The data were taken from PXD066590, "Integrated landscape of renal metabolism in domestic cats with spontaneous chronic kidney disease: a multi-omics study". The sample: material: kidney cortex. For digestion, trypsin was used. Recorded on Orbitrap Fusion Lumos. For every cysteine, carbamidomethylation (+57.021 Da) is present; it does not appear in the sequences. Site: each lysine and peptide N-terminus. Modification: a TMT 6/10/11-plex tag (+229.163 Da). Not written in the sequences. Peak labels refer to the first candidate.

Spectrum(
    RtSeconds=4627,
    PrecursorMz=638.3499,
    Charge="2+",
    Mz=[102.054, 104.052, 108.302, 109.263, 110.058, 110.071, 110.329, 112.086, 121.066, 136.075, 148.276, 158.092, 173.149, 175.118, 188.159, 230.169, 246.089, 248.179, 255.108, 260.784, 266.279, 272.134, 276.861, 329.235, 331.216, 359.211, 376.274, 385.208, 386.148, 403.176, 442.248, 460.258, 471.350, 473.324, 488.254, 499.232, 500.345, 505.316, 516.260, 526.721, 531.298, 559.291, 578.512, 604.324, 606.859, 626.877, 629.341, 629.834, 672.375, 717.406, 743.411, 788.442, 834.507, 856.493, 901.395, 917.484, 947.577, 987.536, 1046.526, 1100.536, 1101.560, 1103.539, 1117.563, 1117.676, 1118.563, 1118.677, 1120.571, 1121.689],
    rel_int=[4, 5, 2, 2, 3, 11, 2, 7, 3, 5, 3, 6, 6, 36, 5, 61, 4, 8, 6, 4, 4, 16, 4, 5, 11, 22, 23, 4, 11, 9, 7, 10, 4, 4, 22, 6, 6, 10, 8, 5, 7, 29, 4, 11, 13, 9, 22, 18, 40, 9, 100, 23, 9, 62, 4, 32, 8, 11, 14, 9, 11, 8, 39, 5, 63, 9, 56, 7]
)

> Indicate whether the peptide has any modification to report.
None.

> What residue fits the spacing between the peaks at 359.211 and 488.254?
The gap is 129.043, which matches glutamate (E), residue mass 129.043.

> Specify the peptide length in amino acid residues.
9 residues in total.

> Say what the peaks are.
{"y(1)+ +R": 175.12, "y(5)+": 604.32, "y(6)+ +L": 717.41, "y(7)+ +A": 788.44, "y(8)+ +E": 917.48, "b(1)+ +E": 359.21, "b(2)+ +E": 488.25, "b(3)+ +A": 559.29, "b(4)+ +L": 672.38, "b(5)+ +A": 743.41, "b(6)+ +L": 856.49, "b(7)+ +M": 987.54, "y(1)-NH3+": 158.09, "y(2)-NH3+": 272.13, "y(3)-NH3+": 403.18, "y(4)-NH3+": 516.26, "a(1)+": 331.22, "a(2)+": 460.26, "a(3)+": 531.30, "precursor-H2O++": 629.34, "precursor-NH3++": 629.83, "internal-MN": 246.09, "internal-EALA": 385.21, "immonium E": 102.05, "immonium M": 104.05, "immonium R-NH3": 112.09, "tag ion": 230.17}

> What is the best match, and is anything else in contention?
EEALALMNR
Certainty: firm, 99%
Also possible: nothing close

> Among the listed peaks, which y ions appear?
y1, y5, y6, y7 and y8.

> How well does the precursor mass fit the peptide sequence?
The theoretical m/z is 638.3501, which gives an error of -0.2 ppm.

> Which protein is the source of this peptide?
Pantetheinase (VNN1, A0ABI7XA64), residues 48 to 56.

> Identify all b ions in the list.
b1, b2, b3, b4, b5, b6 and b7.